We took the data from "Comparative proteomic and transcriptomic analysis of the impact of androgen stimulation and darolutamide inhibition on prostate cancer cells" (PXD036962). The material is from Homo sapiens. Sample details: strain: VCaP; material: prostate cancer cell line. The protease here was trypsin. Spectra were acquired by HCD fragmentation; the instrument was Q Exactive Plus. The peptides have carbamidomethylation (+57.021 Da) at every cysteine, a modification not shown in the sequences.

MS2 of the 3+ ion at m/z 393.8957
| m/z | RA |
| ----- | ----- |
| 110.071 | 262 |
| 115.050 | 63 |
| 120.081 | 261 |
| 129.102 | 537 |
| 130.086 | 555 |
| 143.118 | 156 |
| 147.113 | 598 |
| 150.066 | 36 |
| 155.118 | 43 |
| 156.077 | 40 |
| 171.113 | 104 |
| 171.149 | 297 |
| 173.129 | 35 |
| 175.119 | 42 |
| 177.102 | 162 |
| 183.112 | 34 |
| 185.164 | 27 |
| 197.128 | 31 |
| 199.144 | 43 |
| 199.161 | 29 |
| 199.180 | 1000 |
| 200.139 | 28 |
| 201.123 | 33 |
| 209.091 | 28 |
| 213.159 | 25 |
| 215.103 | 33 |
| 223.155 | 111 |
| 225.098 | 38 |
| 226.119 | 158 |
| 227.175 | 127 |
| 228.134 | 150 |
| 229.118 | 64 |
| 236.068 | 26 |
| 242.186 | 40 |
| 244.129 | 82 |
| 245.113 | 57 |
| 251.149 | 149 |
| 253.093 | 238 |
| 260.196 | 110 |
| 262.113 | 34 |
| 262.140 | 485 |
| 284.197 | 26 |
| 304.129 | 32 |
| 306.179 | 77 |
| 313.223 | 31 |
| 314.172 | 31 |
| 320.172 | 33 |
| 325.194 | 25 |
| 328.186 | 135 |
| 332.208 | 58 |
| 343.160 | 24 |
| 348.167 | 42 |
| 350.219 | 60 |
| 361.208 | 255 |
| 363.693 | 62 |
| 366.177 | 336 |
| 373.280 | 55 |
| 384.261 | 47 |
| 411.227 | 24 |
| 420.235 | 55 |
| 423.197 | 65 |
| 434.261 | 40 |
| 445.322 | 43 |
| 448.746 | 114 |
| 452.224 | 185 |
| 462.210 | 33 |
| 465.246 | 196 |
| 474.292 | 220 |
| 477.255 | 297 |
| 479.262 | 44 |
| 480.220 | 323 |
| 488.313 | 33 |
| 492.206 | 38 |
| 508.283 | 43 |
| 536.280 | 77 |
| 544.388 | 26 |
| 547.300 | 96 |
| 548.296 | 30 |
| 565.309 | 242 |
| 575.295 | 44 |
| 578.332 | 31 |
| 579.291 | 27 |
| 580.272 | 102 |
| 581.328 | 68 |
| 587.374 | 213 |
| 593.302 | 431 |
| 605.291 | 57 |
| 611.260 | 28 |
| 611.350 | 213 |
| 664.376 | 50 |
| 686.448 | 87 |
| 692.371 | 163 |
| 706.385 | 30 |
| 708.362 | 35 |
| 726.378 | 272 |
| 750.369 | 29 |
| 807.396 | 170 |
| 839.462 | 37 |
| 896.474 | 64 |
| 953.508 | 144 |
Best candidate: LLGGLDHIVDK, 99%
Formula: C53H90N14O16 | Explained intensity: 63% | Source protein: Wings apart-like protein homolog (WAPL, Q7Z5K2) | Residues: 817-827 | Neutral mass: 1178.665 Da | Stretches of unproven order: none
Assignments:
y1 147.113
y2 262.140
y3 361.208
y4 474.292
y5 611.350
y5++ 306.179
y6 726.378
y6++ 363.693
y7 839.462
y7++ 420.235
y8++ 448.746
y9 953.508
y9++ 477.255
b2 227.175
b3 284.197
b7 706.385
y1-H2O 129.102
y1-NH3 130.086
y2-H2O 244.129
y2-NH3 245.113
y6-H2O 708.362
y7-H2O++ 411.227
b10-H2O++ 508.283
a2 199.180
internal GG 115.050
internal LG-CO 143.118
internal LG 171.113
internal IV-CO 185.164
internal LD-CO 201.123
internal IV 213.159
internal VD 215.103
internal HI-CO 223.155
internal DH-CO 225.098
internal LGG 228.134
internal LD 229.118
internal HI 251.149
internal DH 253.093
internal IVD 328.186
internal GGLD 343.160
internal HIV 350.219
internal LDH 366.177
internal GLDH 423.197
internal DHIV 465.246
internal LDHI 479.262
immonium H 110.071